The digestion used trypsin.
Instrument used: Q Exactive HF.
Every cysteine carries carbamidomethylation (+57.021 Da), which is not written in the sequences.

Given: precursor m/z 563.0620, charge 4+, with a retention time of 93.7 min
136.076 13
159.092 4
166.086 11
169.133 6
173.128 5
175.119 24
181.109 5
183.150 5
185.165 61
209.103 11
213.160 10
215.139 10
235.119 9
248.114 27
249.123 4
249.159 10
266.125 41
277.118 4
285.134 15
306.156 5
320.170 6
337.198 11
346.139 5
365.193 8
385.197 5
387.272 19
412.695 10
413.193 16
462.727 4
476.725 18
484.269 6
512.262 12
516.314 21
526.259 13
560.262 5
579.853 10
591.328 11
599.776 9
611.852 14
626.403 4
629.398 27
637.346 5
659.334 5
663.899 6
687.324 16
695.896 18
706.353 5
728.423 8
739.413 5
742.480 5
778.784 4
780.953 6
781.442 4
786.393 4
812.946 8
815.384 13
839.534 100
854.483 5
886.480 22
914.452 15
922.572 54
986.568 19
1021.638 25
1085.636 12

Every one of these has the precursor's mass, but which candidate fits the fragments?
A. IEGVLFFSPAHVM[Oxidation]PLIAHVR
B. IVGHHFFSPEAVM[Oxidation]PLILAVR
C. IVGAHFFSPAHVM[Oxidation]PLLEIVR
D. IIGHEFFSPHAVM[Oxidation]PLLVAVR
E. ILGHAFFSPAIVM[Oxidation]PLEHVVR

Best fit: C
The b and y ions that match come to 1 for A, 2 for B, 15 for C, 1 for D and 1 for E.

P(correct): 0.99
Ions assigned:
y1 175.119
int AH-CO 181.109
a2 185.165
int AH 209.103
b2 213.160
int GAH 266.125
int HF 285.134
int PAH 306.156
int VGAH 365.193
y3 387.272
int GAHF 413.193
y4 516.314
y10-CH4SO^2 579.853
y15^3 591.328
y10^2 611.852
y5 629.398
y12-CH4SO^2 663.899
y12^2 695.896
y13^2 739.413
y6 742.480
y14^2 812.946
y7 839.534
y15-CH4SO^2 854.483
y15^2 886.480
y8-CH4SO 922.572
y8 986.568
y9-CH4SO 1021.638
y9 1085.636